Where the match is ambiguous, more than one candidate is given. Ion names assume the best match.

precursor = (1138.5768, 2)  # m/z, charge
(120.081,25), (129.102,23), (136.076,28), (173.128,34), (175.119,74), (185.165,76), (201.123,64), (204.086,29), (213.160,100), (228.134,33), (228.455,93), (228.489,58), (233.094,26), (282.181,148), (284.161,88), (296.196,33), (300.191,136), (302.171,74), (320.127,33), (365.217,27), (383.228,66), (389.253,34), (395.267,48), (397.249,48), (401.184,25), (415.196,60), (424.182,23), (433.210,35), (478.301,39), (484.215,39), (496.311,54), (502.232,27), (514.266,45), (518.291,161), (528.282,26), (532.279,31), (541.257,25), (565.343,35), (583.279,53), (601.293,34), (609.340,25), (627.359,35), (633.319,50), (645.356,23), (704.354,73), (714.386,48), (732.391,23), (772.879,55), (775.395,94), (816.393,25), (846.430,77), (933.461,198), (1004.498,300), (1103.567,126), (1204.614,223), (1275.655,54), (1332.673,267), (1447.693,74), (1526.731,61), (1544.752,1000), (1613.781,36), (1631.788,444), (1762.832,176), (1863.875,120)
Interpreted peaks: 1544.752 -> y16; 1631.788 -> y17; 1004.498 -> y10; 1332.673 -> y14; 1204.614 -> y12; 933.461 -> y9; 1762.832 -> y18; 518.291 -> y4; 282.181 -> b3-18; 300.191 -> b3; 1103.567 -> y11; 1863.875 -> y19; 213.160 -> b2; 775.395 -> y7; 284.161 -> SLT-18 internal; 846.430 -> y8; 185.165 -> a2; 175.119 -> y1; 302.171 -> SLT internal; 1447.693 -> y15; 704.354 -> y6; 201.123 -> LS internal; 1526.731 -> y16-18; 772.879 -> y16^2; 1275.655 -> y13; 496.311 -> b5-18; 633.319 -> y5; 395.267 -> b4-18; 714.386 -> b7-18; 1613.781 -> y17-18; 627.359 -> b6-18; 433.210 -> SLTM internal; 389.253 -> y3; 173.128 -> LS-28 internal; 320.127 -> TMS internal; 233.094 -> TM internal; 816.393 -> y17^2; 541.257 -> PDGATV internal; 732.391 -> b7; 645.356 -> b6
ID: VLSLTMSPDGATVASAAADETLR
How sure: high
Precursor error: +1.1 ppm
Intensity explained: 84%
Backbone bonds with an ion: 20 of 22
Organism: Homo sapiens

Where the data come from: The sample originates from Homo sapiens. Conditions of this sample: strain: HEK-293T; material: nuclear extract; extract: mNeonGreen-Trap immunoprecipitation. Peptides were produced with trypsin as the protease. Measured on Orbitrap Exploris 480 (HCD).